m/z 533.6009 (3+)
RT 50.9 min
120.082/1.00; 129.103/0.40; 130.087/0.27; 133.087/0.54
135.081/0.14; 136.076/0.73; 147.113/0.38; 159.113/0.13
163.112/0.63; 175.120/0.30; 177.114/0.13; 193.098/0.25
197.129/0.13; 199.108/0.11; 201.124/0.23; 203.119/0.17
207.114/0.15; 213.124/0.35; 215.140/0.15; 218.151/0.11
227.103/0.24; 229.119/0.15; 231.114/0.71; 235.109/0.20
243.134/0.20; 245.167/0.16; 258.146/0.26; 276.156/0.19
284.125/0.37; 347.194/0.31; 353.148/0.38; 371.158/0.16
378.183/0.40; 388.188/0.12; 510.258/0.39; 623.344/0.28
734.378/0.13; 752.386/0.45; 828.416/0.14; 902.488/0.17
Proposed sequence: [+26.0157]-FGFPEGSVELYAEK
Match confidence: 90%
Close rivals: none
Error: +9.0 ppm
Bonds covered: 8 of 13
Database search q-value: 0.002
Interpreted peaks: 120.08 immonium F, 136.08 immonium Y, 231.11 b2, 752.39 y6, 129.10 y1-H2O, 378.18 b3, 510.26 y4, 147.11 y1, 284.13 int. PEG, 347.19 y3, 623.34 y5, 130.09 y1-NH3, 258.15 y2-H2O, 227.10 int. PE, 201.12 int. VE-CO, 235.11 int. YA, 243.13 int. EL, 276.16 y2, 203.12 a2, 371.16 int. PEGS, 229.12 int. VE, 207.11 int. YA-CO, 215.14 int. EL-CO, 734.38 y6-H2O, 199.11 int. PE-CO

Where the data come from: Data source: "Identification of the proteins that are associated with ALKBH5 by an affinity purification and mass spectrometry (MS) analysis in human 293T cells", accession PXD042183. Material from Homo sapiens was analysed. Conditions of this sample: strain: HEK293T; material: nuclear extract; genotype: overexpression of HA-tagged ALKBH5; treatment: anti-HA affinity purification (bait HA-ALKBH5); medium: DMEM with 10% fetal bovine serum; extract: anti-HA immunoprecipitate, in-gel. The protein sample was treated with trypsin for digestion. Spectra were recorded on Q Exactive using HCD fragmentation.